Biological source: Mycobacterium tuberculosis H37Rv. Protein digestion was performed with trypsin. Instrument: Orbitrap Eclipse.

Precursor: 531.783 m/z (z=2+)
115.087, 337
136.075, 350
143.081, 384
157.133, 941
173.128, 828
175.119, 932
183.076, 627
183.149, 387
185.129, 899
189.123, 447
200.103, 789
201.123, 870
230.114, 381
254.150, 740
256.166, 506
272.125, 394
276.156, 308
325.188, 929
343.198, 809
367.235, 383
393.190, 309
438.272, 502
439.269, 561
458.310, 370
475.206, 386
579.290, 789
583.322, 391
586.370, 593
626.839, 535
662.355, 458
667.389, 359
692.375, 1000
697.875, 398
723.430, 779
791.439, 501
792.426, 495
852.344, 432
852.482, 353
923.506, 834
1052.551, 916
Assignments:
y1+ +R	175.119
y5+	579.290
y6+ +I	692.375
y7+ +V	791.439
b2+ +AA	143.081
b3+ +E	272.125
a2+	115.087
imm(Y)	136.075
Possible identities:
  AAEVISGPYR (0.99)
Chemical formula: C47H75N13O15 | Monoisotopic mass: 1061.5506 Da | Share of listed intensity explained: 20% | Cleavages seen: 5 of 9 | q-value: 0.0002 | Residues the ladder does not order: S6-Y9
Probably co-isolated: AQAASLEAEHQAIVR/3 at m/z 531.95, with b2+ 200.103, y4+ 458.310, y5+ 586.370, y6+ 723.430, y8+ 923.506, y9+ 1052.551